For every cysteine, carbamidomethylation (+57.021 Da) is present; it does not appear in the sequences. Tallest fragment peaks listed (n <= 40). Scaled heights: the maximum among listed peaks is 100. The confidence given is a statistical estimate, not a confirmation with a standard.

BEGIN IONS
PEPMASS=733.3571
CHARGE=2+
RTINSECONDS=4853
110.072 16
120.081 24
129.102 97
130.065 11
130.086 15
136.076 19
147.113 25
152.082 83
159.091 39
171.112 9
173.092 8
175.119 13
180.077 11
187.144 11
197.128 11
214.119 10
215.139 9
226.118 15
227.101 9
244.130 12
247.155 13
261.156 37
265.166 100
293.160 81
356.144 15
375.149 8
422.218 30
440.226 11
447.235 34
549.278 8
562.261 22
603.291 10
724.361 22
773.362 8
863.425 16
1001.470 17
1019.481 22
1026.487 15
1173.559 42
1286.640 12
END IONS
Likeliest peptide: [Acetyl]-HIFYSTIDWNK
Confidence: 80%
Annotation: 147.11 y1+, 261.16 y2+, 447.24 y3+, 562.26 y4+, 863.43 y7+, 1026.49 y8+, 1173.56 y9+, 1286.64 y10+, 180.08 b1+, 293.16 b2+, 440.23 b3+, 603.29 b4+, 1019.48 b8+, 129.10 y1-H2O+, 130.09 y1-NH3+, 244.13 y2-NH3+, 422.22 b3-H2O+, 773.36 b6-H2O+, 1001.47 b8-H2O+, 152.08 a1+, 265.17 a2+, 187.14 internal TI-CO, 197.13 internal TI-H2O, 215.14 internal TI, 110.07 H immonium, 120.08 F immonium, 136.08 Y immonium, 159.09 W immonium

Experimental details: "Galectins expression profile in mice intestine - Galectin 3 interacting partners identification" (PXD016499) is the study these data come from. Organism(s): Mus musculus. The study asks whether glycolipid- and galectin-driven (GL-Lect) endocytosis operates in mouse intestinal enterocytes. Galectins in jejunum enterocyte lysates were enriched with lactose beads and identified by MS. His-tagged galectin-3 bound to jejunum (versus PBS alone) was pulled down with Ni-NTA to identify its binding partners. Sample details: strain: C57BL/6; material: jejunum enterocytes. For digestion, trypsin was used. Fragmentation | HCD.